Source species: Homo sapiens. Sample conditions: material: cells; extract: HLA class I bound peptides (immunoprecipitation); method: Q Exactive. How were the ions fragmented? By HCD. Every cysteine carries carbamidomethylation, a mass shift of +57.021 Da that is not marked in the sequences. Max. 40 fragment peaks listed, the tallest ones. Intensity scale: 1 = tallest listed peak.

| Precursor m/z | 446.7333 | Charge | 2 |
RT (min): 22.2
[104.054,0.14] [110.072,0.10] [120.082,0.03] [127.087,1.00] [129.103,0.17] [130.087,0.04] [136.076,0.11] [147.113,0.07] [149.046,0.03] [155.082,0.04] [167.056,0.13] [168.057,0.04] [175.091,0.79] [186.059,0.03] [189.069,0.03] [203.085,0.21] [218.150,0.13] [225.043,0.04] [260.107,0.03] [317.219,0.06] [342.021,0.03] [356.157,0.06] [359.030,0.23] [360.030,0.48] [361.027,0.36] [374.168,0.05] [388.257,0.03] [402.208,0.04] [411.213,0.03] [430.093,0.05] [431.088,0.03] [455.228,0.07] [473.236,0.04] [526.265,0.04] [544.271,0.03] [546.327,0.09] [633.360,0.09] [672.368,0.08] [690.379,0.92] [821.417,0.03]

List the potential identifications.
1) AMGSGTAVAK	near certain, 99%

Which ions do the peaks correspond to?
{"y1": 147.113, "y2": 218.150, "y3": 317.219, "y4": 388.257, "y6": 546.327, "y7": 633.360, "y8": 690.379, "y9": 821.417, "y9++": 411.213, "b2": 203.085, "b3": 260.107, "y1-H2O": 129.103, "y1-NH3": 130.087, "y8-H2O": 672.368, "y9-H2O++": 402.208, "a2": 175.091, "MG internal": 189.069, "immonium M": 104.054}